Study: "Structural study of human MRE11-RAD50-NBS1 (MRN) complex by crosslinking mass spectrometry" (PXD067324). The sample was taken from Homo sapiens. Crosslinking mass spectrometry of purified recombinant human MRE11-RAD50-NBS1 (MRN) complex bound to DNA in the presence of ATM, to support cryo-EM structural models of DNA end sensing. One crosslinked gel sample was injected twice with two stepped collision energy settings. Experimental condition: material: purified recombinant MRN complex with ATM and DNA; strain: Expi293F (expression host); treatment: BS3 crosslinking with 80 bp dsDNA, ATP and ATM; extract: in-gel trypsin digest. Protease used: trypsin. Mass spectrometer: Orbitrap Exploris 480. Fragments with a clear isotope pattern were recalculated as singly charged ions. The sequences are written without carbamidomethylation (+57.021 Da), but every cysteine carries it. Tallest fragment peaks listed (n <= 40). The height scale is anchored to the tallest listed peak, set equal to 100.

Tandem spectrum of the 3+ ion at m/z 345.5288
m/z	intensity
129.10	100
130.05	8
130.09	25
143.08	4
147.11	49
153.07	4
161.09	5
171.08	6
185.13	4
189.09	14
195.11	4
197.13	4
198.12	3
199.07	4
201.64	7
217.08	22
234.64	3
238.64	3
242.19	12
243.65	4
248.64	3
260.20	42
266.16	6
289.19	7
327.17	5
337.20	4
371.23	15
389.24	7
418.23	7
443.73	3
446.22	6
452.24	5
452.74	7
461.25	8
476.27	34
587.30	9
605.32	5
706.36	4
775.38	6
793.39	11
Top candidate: LKSTESELK
Probability correct: 99%
Other candidates: none close
PTMs: none | Theoretical neutral mass: 1033.5655 Da | Mass error: -0.9 ppm | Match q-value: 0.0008 | Protein: DNA repair protein RAD50 (RAD50, Q92878) | Residues: 712-720
Peak annotations:
129.10	100	y(1)-H2O
130.05	8	unassigned
130.09	25	y(1)-NH3
143.08	4	unassigned
147.11	49	y(1)
153.07	4	unassigned
161.09	5	int ST-CO
171.08	6	int ST-H2O
185.13	4	unassigned
189.09	14	int ST
195.11	4	unassigned
197.13	4	unassigned
198.12	3	unassigned
199.07	4	int ES-H2O
201.64	7	unassigned
217.08	22	int ES
234.64	3	unassigned
238.64	3	y(4)++
242.19	12	b(2)
243.65	4	unassigned
248.64	3	unassigned
260.20	42	y(2)
266.16	6	unassigned
289.19	7	unassigned
327.17	5	unassigned
337.20	4	unassigned
371.23	15	y(3)-H2O
389.24	7	y(3)
418.23	7	unassigned
443.73	3	unassigned
446.22	6	int KSTE
452.24	5	y(8)-H2O++
452.74	7	unassigned
461.25	8	y(8)++
476.27	34	y(4)
587.30	9	y(5)-H2O
605.32	5	y(5)
706.36	4	y(6)
775.38	6	b(7)
793.39	11	y(7)